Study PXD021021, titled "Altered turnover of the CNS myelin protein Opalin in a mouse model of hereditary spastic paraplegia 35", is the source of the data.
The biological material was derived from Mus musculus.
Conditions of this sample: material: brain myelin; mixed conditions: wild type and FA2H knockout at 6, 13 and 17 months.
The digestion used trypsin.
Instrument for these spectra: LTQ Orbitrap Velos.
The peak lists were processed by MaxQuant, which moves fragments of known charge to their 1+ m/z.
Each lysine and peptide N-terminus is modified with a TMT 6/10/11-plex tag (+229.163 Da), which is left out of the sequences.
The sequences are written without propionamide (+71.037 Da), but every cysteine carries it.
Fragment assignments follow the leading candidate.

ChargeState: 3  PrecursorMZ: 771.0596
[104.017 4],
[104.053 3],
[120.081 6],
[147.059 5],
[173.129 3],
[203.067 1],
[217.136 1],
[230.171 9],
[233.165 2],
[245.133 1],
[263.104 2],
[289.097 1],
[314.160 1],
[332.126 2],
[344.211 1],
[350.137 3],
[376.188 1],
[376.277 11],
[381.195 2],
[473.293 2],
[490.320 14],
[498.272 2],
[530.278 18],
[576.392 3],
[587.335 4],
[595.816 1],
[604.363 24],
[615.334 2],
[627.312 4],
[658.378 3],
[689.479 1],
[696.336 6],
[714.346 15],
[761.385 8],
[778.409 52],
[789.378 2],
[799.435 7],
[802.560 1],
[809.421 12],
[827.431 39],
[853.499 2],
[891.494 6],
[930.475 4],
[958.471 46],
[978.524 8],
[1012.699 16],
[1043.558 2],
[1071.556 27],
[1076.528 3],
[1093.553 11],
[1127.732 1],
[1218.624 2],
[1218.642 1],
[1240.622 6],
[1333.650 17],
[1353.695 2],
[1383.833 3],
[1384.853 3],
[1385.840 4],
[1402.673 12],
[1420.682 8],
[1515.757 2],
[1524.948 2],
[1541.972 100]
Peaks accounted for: 376.277 is y1 +K, 490.320 is y2 +N, 604.363 is y3 +N, 778.409 is y4 +C, 891.494 is y5 +I, 978.524 is y6 +S, 1093.553 is y7 +D, 1240.622 is y8 +F, 1353.695 is y9 +L, 498.272 is b2 +MH, 627.312 is b3 +E, 314.160 is b3(2+), 714.346 is b4 +S, 827.431 is b5 +L, 958.471 is b6 +M, 1071.556 is b7 +L, 1218.624 is b8 +F, 1333.650 is b9 +D, 1420.682 is b10 +S, 473.293 is y2-NH3, 587.335 is y3-NH3, 761.385 is y4-NH3, 381.195 is y4-NH3(2+), 1076.528 is y7-NH3, 696.336 is b4-H2O, 809.421 is b5-H2O, 1402.673 is b10-H2O, 1515.757 is b11-H2O, 799.435 is a5, 930.475 is a6, 1043.558 is a7, 203.067 is int. DS, 217.136 is int. LM-CO, 245.133 is int. LM, 263.104 is int. FD, 289.097 is int. CN, 332.126 is int. FDS-H2O, 350.137 is int. FDS, 376.188 is int. LFD, 104.053 is Imm-M, 120.081 is Imm-F, 230.171 is whole tag
Top candidate: MHESLMLFDSICNNK
Conf.: very high
Formula: C94[13C]8H165N23[15N]2O29S3; Theoretical neutral mass: 2310.1576 Da; Precursor error: -0.3 ppm; Backbone bonds with an ion: 13 of 14; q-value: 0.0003; Species: Mus musculus; Measured neutral mass: 2310.157 Da; Residues whose order the peaks leave open: M1-H2